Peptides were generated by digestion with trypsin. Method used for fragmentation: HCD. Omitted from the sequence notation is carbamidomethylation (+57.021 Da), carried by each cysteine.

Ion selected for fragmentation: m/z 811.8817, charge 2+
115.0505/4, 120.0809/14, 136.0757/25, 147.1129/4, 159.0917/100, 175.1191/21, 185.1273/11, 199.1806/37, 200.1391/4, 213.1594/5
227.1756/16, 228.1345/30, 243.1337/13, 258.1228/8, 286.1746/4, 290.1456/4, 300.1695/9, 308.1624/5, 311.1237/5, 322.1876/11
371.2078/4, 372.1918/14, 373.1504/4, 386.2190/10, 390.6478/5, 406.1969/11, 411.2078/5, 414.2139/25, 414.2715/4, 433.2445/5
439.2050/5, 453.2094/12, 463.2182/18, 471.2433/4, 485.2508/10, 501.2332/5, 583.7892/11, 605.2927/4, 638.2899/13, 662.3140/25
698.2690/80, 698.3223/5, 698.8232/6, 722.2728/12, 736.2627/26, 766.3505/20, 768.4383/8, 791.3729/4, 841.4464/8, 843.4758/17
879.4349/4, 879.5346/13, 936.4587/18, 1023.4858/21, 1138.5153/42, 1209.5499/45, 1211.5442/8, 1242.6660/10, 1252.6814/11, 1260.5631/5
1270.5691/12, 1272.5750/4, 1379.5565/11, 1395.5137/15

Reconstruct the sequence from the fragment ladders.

The neutral mass calculated from the precursor m/z 811.8817 and charge 2+ is 1621.749 Da.

The y-ion series, read from the C-terminus, with a start of 19.018 (water plus a proton):
y1 175.1191: +156.1013 = R
y2 290.1456: +115.0265 = D
y3 453.2094: +163.0638 = Y
y5 638.2899: +185.0805 = possibly A + N, or G + Q
y6 766.3505: +128.0606 = Q
y7 879.4349: +113.0844 = L/I
y8 936.4587: +57.0238 = G
y9 1023.4858: +87.0271 = S
y10 1138.5153: +115.0295 = D
y11 1209.5499: +71.0346 = A
From the last y ion up to MH+: 413.21 = a stretch of undetermined residues

b fragments, read from the N-terminus, starting with one proton (1.007):
b ion 115.0505: +114.0432 = a mass that would fit N, or G + G
b ion 228.1345: +113.0840 = L/I
b ion 414.2139: +186.0794 = W
b ion 485.2508: +71.0369 = A

Combined: [gap 114.0432]LWADSGLQ[gap 185.0805]YDR. These steps give only the mass of each gap. L stands for leucine or isoleucine, which have the same mass.

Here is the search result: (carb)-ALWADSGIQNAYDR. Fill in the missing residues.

Gap 114.0432 -> (carb)-A (114.043)
Gap 185.0805 -> NA (185.080)
Whole peptide: calculated 1621.748 Da, measured 1621.749.

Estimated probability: 99%
Peak labels:
175.1191,y1 +R
290.1456,y2 +D
453.2094,y3 +Y
638.2899,y5 +NA
766.3505,y6 +Q
879.4349,y7 +I
936.4587,y8 +G
1023.4858,y9 +S
1138.5153,y10 +D
1209.5499,y11 +A
698.3223,y12^2 +W
115.0505,b1 +(carb)-A
228.1345,b2 +L
414.2139,b3 +W
485.2508,b4 +A
200.1391,a2
386.2190,a3
258.1228,WA internal
300.1695,LW internal
371.2078,LWA internal
373.1504,WAD internal
136.0757,imm. Y
159.0917,imm. W
698.8232,y12^2 M+1